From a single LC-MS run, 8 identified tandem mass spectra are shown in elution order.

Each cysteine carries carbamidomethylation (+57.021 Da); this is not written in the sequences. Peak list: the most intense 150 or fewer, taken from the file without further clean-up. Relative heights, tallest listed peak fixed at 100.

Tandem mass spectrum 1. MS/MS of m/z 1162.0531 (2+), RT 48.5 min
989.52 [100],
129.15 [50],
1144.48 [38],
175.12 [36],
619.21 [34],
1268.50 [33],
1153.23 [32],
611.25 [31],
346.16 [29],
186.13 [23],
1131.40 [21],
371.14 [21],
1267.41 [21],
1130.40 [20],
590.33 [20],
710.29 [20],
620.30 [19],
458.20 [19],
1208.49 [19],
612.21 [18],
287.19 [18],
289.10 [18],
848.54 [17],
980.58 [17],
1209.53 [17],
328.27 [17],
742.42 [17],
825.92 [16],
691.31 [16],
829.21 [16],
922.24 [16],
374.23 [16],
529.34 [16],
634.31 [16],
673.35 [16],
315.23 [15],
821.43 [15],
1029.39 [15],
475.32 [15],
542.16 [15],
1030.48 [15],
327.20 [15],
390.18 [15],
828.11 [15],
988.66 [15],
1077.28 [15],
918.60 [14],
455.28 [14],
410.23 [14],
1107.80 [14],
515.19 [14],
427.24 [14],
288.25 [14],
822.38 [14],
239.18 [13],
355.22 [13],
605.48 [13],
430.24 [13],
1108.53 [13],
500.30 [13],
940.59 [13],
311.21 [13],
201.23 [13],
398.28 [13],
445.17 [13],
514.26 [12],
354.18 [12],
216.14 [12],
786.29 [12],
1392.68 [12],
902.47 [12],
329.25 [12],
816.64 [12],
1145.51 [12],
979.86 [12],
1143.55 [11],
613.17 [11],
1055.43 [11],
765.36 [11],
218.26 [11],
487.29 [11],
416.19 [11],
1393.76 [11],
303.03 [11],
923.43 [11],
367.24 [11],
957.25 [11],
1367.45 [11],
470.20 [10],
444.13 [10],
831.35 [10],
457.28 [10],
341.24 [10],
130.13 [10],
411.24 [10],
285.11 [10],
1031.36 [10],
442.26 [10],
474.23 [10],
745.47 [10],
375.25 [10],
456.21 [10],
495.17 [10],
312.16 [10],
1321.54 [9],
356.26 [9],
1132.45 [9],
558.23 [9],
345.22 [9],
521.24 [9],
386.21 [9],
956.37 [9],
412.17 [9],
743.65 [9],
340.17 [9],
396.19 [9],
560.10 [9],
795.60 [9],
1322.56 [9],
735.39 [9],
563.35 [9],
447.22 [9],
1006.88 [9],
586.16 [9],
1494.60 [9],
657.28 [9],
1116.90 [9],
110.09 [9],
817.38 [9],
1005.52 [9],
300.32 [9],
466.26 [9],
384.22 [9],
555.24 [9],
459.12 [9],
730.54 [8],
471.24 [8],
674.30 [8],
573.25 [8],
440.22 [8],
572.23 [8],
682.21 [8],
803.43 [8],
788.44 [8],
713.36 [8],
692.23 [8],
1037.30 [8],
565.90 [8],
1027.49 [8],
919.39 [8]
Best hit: CGKPFTHQVHTTYCFSPVR via the M+1 peak
Assignment confidence: 99%
Share of listed intensity explained: 15%
Annotated peaks:
110.09  imm H
175.12  y1
346.16  b3
371.14  y3
458.20  y4
565.90  y9²⁺
572.23  b5-H2O
573.25  b5-NH3
590.33  b5
605.48  y5
673.35  b6-H2O
691.31  b6
692.23  b6 M+1
765.36  y6
956.37  b8
1027.49  a9
1029.39  y8
1055.43  b9
1130.40  y9
1267.41  y10
1494.60  y12

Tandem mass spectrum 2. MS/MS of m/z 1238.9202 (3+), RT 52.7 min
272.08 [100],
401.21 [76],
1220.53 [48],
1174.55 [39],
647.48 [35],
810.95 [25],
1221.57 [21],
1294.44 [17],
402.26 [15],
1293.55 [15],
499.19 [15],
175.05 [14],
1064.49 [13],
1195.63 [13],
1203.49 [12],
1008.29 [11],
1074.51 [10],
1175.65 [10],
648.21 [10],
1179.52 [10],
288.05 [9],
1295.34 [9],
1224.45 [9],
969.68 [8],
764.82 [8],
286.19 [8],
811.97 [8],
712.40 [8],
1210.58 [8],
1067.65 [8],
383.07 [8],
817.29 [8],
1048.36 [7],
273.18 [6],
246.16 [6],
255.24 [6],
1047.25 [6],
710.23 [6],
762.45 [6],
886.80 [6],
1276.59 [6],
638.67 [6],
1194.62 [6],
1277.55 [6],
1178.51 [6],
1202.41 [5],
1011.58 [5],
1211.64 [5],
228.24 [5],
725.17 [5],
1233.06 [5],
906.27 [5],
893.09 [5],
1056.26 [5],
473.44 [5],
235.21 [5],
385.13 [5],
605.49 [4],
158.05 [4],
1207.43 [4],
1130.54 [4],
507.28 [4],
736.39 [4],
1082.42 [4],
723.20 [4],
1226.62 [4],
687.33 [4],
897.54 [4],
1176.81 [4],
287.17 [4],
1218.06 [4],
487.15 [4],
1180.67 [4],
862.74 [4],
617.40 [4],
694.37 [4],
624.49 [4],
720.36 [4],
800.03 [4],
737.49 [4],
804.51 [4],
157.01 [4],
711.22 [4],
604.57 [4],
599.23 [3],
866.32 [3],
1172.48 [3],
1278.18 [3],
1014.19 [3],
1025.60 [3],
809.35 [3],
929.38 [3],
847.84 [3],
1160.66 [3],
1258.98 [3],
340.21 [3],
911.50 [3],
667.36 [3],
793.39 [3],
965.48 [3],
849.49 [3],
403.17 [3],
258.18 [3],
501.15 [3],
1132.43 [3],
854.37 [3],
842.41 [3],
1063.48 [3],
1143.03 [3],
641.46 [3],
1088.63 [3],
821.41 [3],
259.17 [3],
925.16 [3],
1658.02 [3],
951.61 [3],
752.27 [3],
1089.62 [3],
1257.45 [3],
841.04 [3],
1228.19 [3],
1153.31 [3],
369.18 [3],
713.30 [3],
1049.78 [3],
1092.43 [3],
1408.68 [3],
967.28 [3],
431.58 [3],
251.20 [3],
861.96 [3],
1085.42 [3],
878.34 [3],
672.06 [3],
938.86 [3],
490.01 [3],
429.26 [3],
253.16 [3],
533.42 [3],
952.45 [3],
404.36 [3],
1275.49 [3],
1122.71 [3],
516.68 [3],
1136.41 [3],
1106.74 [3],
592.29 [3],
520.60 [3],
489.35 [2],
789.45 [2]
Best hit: REVRPPAGWEDPNGTNNSDSNGTPQAPRPVDEPR via the M+2 peak
Assignment confidence: 85%
Could also be: something else, probability 15%
Share of listed intensity explained: 31%
Annotated peaks:
175.05  y1
272.08  y2
286.19  b2
385.13  b3
401.21  y3
402.26  y3 M+1
499.19  y4-NH3
647.48  b11²⁺
712.40  y6
713.30  y6 M+1
810.95  y15²⁺
965.48  y8
1178.51  b10
1293.55  b11

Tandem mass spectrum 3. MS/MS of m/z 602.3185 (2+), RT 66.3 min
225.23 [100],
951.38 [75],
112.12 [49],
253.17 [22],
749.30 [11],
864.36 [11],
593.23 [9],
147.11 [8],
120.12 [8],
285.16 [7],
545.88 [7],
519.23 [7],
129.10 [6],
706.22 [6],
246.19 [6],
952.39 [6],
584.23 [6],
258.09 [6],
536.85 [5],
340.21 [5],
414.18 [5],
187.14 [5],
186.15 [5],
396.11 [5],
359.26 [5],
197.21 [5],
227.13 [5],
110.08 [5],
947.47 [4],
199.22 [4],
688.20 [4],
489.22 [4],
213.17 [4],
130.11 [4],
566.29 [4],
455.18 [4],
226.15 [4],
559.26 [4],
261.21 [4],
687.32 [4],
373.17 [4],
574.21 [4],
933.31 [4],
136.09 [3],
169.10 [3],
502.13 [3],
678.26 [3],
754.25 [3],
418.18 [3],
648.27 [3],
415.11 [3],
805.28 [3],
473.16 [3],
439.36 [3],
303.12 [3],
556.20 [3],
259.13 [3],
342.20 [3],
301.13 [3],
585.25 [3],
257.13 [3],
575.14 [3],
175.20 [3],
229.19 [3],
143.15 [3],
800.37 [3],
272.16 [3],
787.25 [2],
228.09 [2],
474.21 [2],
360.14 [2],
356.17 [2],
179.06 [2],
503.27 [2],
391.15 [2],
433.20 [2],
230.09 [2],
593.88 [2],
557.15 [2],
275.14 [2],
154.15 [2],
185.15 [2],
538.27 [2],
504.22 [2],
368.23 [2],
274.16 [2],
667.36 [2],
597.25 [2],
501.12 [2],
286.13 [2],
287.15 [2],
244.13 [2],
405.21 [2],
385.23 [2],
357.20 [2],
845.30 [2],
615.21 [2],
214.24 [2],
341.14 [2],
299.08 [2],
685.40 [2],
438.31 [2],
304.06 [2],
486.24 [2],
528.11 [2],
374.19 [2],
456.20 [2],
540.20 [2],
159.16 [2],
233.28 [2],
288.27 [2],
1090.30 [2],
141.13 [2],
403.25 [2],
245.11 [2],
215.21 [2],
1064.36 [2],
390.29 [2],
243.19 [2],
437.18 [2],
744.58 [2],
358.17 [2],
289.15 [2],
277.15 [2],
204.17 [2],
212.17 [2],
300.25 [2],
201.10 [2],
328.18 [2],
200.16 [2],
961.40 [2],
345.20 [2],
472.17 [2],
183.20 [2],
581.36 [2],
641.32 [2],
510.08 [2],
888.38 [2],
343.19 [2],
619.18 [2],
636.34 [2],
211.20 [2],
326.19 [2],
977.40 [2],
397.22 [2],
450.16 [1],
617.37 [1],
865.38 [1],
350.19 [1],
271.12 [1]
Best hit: (+26.02)-LLSDTECLVK
Assignment confidence: 85%
Could also be: something else, probability 15%
Share of listed intensity explained: 49%
Annotated peaks:
112.12  a1
129.10  y1-H2O
147.11  y1
225.23  a2
246.19  y2
253.17  b2
340.21  b3
342.20  y3-NH3
359.26  y3
455.18  b4
519.23  y4
538.27  b5-H2O
556.20  b5
593.23  precursor-H2O²⁺
648.27  y5
667.36  b6-H2O
749.30  y6
845.30  b7
864.36  y7
865.38  y7 M+1
951.38  y8
952.39  y8 M+1

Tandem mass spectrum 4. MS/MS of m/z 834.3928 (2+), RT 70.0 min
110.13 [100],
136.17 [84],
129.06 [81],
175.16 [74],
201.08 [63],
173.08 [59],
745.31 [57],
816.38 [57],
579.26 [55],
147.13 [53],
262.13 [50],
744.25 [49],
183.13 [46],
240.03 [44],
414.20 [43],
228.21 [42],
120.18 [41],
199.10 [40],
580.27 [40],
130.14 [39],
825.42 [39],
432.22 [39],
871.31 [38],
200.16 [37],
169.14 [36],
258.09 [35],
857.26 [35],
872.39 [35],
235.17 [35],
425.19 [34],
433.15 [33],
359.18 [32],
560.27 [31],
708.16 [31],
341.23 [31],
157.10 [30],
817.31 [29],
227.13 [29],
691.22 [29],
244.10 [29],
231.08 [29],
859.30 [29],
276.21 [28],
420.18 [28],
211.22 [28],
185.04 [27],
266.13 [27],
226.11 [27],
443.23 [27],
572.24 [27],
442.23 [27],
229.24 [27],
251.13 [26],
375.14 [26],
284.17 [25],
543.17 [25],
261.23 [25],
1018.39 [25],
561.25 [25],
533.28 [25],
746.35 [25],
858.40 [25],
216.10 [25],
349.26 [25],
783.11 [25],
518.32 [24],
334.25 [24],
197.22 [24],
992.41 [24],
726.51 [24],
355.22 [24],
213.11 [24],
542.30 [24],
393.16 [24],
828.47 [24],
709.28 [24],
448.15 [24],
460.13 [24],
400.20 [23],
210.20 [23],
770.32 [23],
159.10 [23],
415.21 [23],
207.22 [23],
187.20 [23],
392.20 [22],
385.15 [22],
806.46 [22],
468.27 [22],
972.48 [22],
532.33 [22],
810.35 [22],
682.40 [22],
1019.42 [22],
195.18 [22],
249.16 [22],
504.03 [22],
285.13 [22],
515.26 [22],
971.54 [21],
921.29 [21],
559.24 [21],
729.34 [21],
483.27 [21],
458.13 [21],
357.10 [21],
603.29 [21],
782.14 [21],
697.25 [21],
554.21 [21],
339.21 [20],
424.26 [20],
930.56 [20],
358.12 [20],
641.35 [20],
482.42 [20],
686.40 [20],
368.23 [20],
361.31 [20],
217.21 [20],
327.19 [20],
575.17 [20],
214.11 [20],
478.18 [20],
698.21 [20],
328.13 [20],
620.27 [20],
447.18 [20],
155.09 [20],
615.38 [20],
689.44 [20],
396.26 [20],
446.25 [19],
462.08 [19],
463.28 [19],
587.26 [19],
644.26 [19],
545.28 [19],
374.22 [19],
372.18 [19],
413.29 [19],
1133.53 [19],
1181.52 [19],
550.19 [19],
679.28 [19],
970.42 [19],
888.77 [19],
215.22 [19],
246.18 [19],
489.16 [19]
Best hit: VTGYNNFYEFGLDK via the M+1 peak
Assignment confidence: 99%
Share of listed intensity explained: 19%
Annotated peaks:
120.18  imm F
129.06  y1-H2O
136.17  imm Y
147.13  y1
173.08  a2
183.13  b2-H2O
201.08  b2
240.03  b3-H2O
244.10  y2-H2O
258.09  b3
262.13  y2
375.14  y3
393.16  a4
432.22  y4
579.26  y5
871.31  y7
1018.39  y8

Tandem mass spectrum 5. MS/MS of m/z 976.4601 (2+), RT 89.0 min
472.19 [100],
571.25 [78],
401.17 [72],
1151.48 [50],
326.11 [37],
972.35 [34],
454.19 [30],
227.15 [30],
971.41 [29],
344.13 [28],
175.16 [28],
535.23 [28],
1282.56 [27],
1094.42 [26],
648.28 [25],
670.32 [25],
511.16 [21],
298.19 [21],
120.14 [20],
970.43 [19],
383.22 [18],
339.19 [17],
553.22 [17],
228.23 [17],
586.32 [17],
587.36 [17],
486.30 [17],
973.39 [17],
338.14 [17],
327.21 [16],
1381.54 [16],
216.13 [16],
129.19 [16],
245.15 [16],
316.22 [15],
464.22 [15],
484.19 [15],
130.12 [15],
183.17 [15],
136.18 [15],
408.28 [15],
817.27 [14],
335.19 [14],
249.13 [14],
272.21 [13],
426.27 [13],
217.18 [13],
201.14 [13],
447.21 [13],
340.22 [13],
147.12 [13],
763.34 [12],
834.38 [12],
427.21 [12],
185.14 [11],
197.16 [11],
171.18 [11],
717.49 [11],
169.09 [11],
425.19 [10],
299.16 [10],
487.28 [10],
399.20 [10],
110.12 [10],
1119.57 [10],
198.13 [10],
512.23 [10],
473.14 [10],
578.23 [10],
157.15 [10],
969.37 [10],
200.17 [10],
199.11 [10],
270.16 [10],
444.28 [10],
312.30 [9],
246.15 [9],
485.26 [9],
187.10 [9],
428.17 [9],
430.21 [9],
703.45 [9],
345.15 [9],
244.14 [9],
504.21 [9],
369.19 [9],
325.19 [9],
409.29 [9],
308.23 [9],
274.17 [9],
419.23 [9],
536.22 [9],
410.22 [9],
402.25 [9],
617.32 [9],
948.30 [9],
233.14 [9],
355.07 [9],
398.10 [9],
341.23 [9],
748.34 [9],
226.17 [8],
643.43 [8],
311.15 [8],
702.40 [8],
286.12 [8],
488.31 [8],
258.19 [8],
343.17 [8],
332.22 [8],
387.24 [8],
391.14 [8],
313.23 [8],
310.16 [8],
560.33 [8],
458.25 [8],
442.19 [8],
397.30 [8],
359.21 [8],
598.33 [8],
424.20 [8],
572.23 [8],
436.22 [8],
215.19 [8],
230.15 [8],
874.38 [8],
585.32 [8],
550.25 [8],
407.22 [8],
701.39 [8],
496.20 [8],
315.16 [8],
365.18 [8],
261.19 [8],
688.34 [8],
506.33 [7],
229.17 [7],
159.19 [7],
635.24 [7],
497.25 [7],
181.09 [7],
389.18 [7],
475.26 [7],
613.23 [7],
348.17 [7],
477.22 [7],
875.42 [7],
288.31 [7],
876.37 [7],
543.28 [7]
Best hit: (+42.01)-DSVGAVVMGPYADLAEGMK
Assignment confidence: 90%
Share of listed intensity explained: 37%
Annotated peaks:
136.18  imm Y
147.12  y1
245.15  b2
261.19  y2-NH3
316.22  a3
326.11  b3-H2O
335.19  y3
344.13  b3
383.22  b4-H2O
401.17  b4
402.25  b4 M+1
447.21  y4-NH3
454.19  b5-H2O
464.22  y4
472.19  b5
473.14  b5 M+1
535.23  y5
536.22  y5 M+1
543.28  a6
553.22  b6-H2O
571.25  b6
572.23  b6 M+1
648.28  y6
670.32  b7
763.34  y7
834.38  y8
1094.42  y10
1151.48  y11
1282.56  y12
1381.54  y13

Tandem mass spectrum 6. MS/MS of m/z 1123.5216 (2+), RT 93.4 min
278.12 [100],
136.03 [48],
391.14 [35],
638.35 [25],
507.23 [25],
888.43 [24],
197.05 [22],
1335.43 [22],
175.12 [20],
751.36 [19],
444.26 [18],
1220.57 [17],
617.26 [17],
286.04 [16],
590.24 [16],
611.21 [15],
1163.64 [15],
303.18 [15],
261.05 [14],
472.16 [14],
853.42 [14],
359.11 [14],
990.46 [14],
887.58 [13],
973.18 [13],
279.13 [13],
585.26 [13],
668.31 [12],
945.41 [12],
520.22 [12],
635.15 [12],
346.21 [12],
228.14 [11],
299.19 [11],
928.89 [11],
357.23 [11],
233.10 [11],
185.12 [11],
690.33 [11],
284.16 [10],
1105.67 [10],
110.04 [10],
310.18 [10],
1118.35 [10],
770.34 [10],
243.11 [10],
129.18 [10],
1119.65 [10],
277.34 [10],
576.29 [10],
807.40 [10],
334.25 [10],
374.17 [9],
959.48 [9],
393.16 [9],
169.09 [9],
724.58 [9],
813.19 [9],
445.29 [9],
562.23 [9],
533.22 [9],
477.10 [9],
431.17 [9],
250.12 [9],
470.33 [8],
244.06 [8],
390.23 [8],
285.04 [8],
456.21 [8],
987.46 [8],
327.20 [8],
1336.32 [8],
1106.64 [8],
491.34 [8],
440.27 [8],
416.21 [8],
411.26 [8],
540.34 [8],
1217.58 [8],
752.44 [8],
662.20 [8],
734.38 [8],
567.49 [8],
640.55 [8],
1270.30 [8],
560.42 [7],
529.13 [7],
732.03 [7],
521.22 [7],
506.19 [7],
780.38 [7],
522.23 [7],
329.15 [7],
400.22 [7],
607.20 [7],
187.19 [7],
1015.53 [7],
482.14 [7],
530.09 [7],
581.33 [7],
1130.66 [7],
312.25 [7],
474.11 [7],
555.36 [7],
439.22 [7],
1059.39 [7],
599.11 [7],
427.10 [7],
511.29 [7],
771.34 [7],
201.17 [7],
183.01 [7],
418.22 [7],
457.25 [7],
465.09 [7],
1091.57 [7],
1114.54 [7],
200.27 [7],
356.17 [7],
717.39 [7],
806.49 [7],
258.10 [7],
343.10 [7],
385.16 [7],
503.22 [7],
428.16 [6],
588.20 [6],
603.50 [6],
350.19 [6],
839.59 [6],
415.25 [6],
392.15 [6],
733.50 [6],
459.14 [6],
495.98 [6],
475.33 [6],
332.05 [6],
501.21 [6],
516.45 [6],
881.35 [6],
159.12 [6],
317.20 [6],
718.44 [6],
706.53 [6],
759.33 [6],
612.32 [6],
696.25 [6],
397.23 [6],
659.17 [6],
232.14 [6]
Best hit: GEDGLYYLN(+0.98)GGFAHIMGFAGR
Assignment confidence: 99%
Share of listed intensity explained: 26%; Taxon: Salmonella phage
Annotated peaks:
110.04  imm H
136.03  imm Y
159.12  a2
169.09  b2-H2O
175.12  y1
187.19  b2
232.14  y2
284.16  b3-H2O
303.18  y3
359.11  b4
444.26  a5
472.16  b5
507.23  y5
607.20  a6
617.26  b6-H2O
635.15  b6
638.35  y6
668.31  y13²⁺
734.38  y7-NH3
751.36  y7
752.44  y7 M+1
770.34  a7
780.38  b7-H2O
888.43  y8
959.48  y9
973.18  y18²⁺
1163.64  y11
1220.57  y12

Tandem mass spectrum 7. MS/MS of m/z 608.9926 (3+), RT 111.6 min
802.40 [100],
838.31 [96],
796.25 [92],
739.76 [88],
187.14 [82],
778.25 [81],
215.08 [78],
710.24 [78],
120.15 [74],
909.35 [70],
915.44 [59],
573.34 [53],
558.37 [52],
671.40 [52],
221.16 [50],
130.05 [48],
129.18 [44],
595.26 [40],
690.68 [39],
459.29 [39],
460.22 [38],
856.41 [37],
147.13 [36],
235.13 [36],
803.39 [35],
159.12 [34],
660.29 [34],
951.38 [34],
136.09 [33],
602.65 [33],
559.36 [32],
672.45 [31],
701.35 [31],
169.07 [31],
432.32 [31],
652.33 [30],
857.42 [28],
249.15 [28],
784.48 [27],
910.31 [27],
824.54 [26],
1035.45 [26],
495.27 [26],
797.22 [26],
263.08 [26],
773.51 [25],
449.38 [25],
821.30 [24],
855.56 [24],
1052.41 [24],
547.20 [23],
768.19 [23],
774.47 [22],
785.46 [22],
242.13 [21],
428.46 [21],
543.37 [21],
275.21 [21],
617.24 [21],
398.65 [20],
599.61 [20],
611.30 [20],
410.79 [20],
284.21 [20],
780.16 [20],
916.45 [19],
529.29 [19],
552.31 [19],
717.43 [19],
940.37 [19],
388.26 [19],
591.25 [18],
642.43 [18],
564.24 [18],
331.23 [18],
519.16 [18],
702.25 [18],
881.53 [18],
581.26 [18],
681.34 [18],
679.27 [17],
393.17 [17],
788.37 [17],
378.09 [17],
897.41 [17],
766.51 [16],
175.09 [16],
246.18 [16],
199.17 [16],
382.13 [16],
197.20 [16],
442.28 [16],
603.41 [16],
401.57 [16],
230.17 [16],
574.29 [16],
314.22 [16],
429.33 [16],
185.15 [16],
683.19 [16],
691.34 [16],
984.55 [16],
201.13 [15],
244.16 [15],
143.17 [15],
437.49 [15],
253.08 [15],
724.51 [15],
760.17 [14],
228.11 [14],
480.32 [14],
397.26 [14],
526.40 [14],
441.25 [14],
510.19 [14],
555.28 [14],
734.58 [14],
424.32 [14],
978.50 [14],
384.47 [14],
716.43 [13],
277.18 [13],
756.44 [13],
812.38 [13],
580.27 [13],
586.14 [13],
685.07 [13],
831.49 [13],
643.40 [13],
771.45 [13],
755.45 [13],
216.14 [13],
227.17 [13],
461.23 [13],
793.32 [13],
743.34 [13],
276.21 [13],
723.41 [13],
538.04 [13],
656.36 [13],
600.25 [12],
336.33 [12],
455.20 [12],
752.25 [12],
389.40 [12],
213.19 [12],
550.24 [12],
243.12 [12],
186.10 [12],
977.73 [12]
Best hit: DHELDWLLTQLEAIK via the M+1 peak
Assignment confidence: 99%
Share of listed intensity explained: 23%
Annotated peaks:
147.13  y1
159.12  imm W
242.13  y2-H2O
253.08  b2
331.23  y3
382.13  b3
455.20  b7²⁺
460.22  y4
461.23  y4 M+1
555.28  y5-H2O
573.34  y5
574.29  y5 M+1
602.65  precursor-H2O³⁺
701.35  y6
702.25  y6 M+1
778.25  b6-H2O
796.25  b6
797.22  b6 M+1
802.40  y7
803.39  y7 M+1
909.35  b7
910.31  b7 M+1
915.44  y8
916.45  y8 M+1

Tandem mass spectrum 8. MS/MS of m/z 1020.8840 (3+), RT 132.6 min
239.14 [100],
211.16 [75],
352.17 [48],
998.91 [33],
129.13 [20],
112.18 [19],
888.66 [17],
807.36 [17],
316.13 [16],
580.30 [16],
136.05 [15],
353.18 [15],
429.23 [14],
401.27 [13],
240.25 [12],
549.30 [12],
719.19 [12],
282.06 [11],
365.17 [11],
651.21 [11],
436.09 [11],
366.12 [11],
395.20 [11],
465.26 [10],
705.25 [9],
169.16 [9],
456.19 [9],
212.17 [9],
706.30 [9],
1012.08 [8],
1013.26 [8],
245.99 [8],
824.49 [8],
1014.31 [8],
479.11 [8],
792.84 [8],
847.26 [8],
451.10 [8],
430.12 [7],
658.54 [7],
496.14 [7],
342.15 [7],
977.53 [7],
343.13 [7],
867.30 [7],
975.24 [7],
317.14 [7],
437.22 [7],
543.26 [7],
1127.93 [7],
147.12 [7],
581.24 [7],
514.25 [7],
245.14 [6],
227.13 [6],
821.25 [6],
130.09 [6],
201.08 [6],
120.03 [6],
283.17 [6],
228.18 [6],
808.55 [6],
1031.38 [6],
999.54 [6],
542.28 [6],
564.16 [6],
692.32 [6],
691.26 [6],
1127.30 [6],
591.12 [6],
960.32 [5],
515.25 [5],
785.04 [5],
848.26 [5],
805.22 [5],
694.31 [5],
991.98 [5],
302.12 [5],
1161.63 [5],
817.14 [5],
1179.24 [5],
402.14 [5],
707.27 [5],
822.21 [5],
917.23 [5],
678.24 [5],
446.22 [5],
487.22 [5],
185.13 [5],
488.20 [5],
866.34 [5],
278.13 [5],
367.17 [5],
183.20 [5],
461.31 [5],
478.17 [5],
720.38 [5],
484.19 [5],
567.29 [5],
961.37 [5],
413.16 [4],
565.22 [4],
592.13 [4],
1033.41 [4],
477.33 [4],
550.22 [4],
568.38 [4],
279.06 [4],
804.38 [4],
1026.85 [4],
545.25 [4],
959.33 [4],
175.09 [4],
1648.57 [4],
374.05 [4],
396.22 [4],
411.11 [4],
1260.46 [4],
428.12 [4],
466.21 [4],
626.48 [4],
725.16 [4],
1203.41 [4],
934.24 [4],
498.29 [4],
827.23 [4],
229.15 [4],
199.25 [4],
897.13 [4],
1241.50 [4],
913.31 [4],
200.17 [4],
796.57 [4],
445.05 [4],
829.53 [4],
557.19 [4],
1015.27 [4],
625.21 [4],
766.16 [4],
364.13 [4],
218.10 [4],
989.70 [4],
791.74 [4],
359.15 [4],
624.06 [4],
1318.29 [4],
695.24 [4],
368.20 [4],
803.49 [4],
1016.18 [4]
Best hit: (+26.02)-VLLLDNLSDYIKPGM(+15.99)SVEAIQGIIASMK
Assignment confidence: 90%
Share of listed intensity explained: 37%
Annotated peaks:
129.13  y1-H2O
136.05  imm Y
147.12  y1
211.16  a2
239.14  b2
278.13  y2
352.17  b3
353.18  b3 M+1
365.17  y3
436.09  y4
465.26  b4
466.21  b4 M+1
549.30  y5
550.22  y5 M+1
580.30  b5
581.24  b5 M+1
694.31  b6
719.19  y7
720.38  y7 M+1
807.36  b7
808.55  b7 M+1
824.49  y16²⁺
847.26  y8
848.26  y8 M+1
888.66  y17²⁺
1031.38  y10

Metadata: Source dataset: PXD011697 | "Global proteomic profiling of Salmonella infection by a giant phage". In terms of species, the sample is from Salmonella phage SPN3US. Sample details: material: cells; medium: M9CA medium with glucose. Proteolysis: trypsin. The experiment used Orbitrap Fusion Lumos as its mass spectrometer. Fragment masses are of low resolution, good to about 0.5 m/z.